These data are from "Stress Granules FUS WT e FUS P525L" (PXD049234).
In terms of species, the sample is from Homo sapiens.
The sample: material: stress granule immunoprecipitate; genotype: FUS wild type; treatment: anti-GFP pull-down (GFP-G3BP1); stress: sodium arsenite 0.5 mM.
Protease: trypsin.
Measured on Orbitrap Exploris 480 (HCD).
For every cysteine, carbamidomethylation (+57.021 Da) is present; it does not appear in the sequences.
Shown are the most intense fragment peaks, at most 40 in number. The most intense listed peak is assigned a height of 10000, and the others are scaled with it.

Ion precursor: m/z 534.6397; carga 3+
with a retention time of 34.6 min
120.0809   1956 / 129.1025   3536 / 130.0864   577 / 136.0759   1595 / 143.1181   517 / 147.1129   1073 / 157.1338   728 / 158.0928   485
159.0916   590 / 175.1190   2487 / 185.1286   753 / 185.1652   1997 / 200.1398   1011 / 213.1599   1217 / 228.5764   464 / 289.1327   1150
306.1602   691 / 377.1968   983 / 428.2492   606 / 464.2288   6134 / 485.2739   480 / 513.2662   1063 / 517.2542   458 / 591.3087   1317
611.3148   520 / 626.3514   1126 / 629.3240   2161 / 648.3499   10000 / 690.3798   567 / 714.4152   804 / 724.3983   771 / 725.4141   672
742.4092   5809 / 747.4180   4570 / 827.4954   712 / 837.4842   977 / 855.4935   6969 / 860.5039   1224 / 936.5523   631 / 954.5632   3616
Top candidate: KTPSASGLLVLASAMR
Probability correct: 99%
Modifications: none | Formula: C69H124N20O21S | Theoretical neutral mass: 1600.8971 Da | Mass error: +0.1 ppm | Backbone bonds with an ion: 9 of 15 | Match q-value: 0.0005 | Order not shown by the fragments: K1-A5, S6-G7, L11-A12
Interpreted peaks: int. LA-CO at 157.1338, y1-NH3 at 158.0928, y1 at 175.1190, int. LA at 185.1286, int. LV-CO at 185.1652, int. LV at 213.1599, y2-NH3 at 289.1327, y2 at 306.1602, y3 at 377.1968, b9++ at 428.2492, y4 at 464.2288, b5 at 485.2739, int. PSASGL at 513.2662, y5-H2O at 517.2542, b7-H2O at 611.3148, b7 at 629.3240, y6 at 648.3499, a8 at 714.4152, b8-H2O at 724.3983, b8 at 742.4092, y7 at 747.4180, a9 at 827.4954, b9-H2O at 837.4842, b9 at 855.4935, y8 at 860.5039, b10-H2O at 936.5523, b10 at 954.5632